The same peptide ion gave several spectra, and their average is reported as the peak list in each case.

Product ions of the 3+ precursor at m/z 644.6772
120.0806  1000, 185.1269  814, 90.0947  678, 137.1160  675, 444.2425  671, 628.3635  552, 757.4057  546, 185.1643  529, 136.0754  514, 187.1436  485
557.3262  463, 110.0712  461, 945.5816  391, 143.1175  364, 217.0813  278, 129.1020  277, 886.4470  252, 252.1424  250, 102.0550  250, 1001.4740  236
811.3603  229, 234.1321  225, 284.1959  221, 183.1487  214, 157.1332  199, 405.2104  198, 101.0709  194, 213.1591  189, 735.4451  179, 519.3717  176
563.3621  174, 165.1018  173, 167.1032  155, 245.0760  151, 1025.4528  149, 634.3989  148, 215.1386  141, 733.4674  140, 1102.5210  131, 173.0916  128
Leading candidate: LVDK[+0.9840]VIGITN[+0.9840]EEAISTAR[+0.9840] 0.60
Fragment ions:
* 185.16 = a2
* 102.06 = immonium E
* 213.16 = b2

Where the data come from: Source species: Escherichia coli. Peptides were fragmented with HCD.